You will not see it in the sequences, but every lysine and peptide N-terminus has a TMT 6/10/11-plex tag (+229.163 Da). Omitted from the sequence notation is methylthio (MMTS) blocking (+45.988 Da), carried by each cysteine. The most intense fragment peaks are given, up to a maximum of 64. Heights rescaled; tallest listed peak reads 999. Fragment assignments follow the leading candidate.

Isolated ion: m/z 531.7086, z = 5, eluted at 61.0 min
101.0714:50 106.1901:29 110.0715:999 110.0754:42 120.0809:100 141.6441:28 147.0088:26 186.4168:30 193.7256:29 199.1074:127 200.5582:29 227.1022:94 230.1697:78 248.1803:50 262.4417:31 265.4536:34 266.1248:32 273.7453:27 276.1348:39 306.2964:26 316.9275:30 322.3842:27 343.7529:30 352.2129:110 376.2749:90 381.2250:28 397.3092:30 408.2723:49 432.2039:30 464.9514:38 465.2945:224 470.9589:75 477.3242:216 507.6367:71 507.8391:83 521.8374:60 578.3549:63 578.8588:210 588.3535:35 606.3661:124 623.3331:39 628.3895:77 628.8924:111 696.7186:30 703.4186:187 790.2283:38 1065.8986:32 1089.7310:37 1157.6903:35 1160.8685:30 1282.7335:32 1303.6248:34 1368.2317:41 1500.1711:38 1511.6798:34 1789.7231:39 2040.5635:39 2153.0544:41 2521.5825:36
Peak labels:
- 376.2749: y1
- 477.3242: y2
- 606.3661: y3
- 703.4186: y4
- 352.2129: y4^2
- 343.7529: b2^2
- 408.2723: b3^2
- 465.2945: b4^2
- 521.8374: b5^2
- 578.8588: b6^2
- 628.3895: b7^2
- 464.9514: b8^3
- 507.6367: b9^3
- 588.3535: y3-18
- 623.3331: y8-17^2
- 199.1074: internal PE-28
- 227.1022: internal PE
- 266.1248: internal HQ
- 276.1348: internal QF
- 432.2039: internal FFH
- 101.0714: imm. Q
- 110.0715: imm. H
- 120.0809: imm. F
- 230.1697: tag ion
- 628.8924: b7^2 isotope
Likeliest peptide: KVENLNVHQFFHPETK
ID confidence: almost certain, 99%
Calculated mass: 2653.4949 Da; Precursor error: +4.4 ppm; Backbone bonds with an ion: 12 of 15; Source protein: Actin cross-linking family 7 (MACF1, A0A5F9DUI0); Species: Oryctolagus cuniculus; Precursor neutral mass: 2653.507 Da; Residues the ladder does not order: K1-V2, F10-H12

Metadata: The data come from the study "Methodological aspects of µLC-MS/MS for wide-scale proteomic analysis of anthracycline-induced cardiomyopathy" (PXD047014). Organism of origin: Oryctolagus cuniculus. LV myocardium lysed in SDC/urea, TCEP/MMTS, acetone precipitation, Lys-C/trypsin digestion, TMT 10-plex labelling and pooling, high-pH reversed-phase fractionation, microflow (HALO C18, 1 mm) or nanoflow LC on Q Exactive Plus, positive mode MS2. Recorded for this sample: strain: New Zealand White; material: left ventricular myocardium; tmt channels: daunorubicin-treated and saline control, 3 animals each. Digestion protease: trypsin. Fragmentation by HCD.